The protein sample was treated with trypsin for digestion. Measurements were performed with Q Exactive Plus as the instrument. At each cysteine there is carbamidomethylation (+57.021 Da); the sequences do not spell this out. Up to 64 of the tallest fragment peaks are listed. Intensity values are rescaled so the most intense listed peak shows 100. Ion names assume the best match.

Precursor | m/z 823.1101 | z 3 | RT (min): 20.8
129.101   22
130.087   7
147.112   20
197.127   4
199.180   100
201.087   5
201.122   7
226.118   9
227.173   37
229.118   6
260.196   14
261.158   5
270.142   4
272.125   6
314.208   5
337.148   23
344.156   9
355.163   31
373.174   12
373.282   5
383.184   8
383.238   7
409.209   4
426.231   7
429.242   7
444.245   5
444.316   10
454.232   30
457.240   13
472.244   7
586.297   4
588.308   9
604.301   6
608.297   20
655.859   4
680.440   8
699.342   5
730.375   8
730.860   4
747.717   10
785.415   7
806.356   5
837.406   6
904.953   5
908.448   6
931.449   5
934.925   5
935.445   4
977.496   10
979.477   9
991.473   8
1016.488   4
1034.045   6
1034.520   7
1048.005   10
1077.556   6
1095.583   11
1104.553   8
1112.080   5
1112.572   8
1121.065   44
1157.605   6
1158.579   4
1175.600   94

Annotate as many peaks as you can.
[(147.112, "y1"), (260.196, "y2"), (373.282, "y3"), (444.316, "y4"), (680.440, "y6"), (1095.583, "y10"), (655.859, "y12++"), (977.496, "y17++"), (1034.045, "y18++"), (1077.556, "y19++"), (1121.065, "y20++"), (747.717, "y20+++"), (785.415, "y21+++"), (227.173, "b2"), (314.208, "b3"), (1157.605, "b10"), (1048.005, "b19++"), (1104.553, "b20++"), (129.101, "y1-H2O"), (130.087, "y1-NH3"), (1112.080, "y20-H2O++"), (1112.572, "y20-NH3++"), (199.180, "a2"), (201.122, "int IS")]

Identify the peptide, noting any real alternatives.
IISSIEQKEESKGNEDHVAIIK (0.99)